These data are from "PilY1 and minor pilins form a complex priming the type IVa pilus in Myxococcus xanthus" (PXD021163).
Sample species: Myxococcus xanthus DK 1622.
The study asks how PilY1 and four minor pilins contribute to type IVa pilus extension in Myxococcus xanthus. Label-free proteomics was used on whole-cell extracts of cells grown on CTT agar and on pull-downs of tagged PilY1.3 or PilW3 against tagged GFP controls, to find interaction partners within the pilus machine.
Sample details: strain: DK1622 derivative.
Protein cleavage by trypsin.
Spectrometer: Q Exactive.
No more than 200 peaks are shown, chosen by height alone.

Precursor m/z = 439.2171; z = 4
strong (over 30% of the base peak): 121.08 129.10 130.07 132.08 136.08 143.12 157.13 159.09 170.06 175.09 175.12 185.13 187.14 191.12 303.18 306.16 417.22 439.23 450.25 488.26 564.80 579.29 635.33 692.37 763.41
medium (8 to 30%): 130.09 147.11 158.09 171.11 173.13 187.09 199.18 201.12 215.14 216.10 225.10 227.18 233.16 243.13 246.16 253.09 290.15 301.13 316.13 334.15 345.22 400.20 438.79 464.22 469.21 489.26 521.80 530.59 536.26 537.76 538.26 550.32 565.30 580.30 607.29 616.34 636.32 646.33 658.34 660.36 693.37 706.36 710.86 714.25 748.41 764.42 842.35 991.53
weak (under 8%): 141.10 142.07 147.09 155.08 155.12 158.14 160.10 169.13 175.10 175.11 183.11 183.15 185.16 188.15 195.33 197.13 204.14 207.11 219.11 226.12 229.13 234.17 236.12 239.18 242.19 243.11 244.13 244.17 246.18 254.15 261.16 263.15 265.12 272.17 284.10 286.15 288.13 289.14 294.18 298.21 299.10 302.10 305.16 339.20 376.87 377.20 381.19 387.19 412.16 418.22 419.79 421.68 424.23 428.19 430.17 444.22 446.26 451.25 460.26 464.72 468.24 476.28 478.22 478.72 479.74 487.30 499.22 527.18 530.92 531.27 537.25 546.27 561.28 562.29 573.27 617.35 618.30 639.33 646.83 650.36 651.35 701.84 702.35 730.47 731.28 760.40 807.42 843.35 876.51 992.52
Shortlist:
- FWEYHDKLFANQR (almost certain, 99%)
Molecular formula: C83H112N22O21
Theoretical neutral mass: 1752.8372 Da
Explained intensity: 31%
Backbone bonds with an ion: 12 of 12
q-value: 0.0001
From protein: DSBA-like thioredoxin domain protein (MXAN_3206, Q1D7G6)
Location: 452-464
Observed mass: 1752.839 Da
Marked peaks: [(175.12, "y1 +R"), (303.18, "y2 +Q"), (417.22, "y3 +N"), (488.26, "y4 +A"), (635.33, "y5 +F"), (748.41, "y6 +L"), (876.51, "y7 +K"), (991.53, "y8 +D"), (564.80, "y9++ +H"), (376.87, "y9+++"), (646.33, "y10++ +Y"), (710.86, "y11++ +E"), (536.26, "y12+++ +W"), (334.15, "b2 +FW"), (158.09, "y1-NH3"), (286.15, "y2-NH3"), (400.20, "y3-NH3"), (236.12, "y4-NH3++"), (618.30, "y5-NH3"), (701.84, "y11-H2O++"), (306.16, "a2"), (381.19, "internal-HDK"), (412.16, "internal-EYH-H2O"), (430.17, "internal-EYH"), (136.08, "imm Y"), (159.09, "imm W"), (160.10, "imm W 13C"), (377.20, "y9+++ 13C"), (418.22, "y3 13C"), (489.26, "y4 13C"), (565.30, "y9++ 13C"), (636.32, "y5 13C"), (646.83, "y10++ 13C"), (702.35, "y11-H2O++ 13C")]
Likely interfering peptide: LALEGAFR [z=2] - b2 185.13, b3 298.21, y4 450.25, y5 579.29, y6 692.37, y7 763.41